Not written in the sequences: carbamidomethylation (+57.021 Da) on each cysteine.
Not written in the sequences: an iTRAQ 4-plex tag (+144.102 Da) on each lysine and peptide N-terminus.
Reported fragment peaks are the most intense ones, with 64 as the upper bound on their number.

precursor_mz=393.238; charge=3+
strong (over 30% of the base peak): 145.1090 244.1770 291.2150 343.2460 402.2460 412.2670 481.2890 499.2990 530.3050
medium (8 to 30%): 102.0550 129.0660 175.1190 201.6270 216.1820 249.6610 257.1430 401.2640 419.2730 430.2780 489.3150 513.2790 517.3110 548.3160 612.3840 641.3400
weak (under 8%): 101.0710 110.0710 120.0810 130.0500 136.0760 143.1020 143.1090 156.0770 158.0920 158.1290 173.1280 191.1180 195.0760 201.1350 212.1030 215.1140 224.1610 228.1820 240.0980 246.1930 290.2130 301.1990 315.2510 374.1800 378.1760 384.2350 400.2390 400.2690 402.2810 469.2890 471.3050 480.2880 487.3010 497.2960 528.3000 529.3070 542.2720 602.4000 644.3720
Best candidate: VVSSIEQK (prob. 99%)
Mods: only the fixed ones | Molecular formula: C46[13C]6H92N12[15N]2O16 | Backbone bonds with an ion: 7 of 7 | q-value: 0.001 | Measured neutral mass: 1176.692 Da | Residues whose order the peaks leave open: none
Peak annotations: 101.07 Q immonium; 102.06 E immonium; 145.11 tag ion; 201.63 y2-NH3^2; 216.18 a1; 244.18 b1; 291.22 y1; 315.25 a2; 343.25 b2; 401.26 y2-H2O; 402.25 y2-NH3; 402.28 a3; 412.27 b3-H2O; 419.27 y2; 430.28 b3; 489.32 a4; 499.30 b4-H2O; 517.31 b4; 530.31 y3-H2O; 548.32 y3; 612.38 b5-H2O; 644.37 y4-NH3

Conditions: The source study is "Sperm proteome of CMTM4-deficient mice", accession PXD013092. Source species: Mus musculus. Sample conditions: material: sperm; itraq mix: Cmtm4 knockout and wild type. The enzyme used for digestion was trypsin. Data were collected on Q Exactive.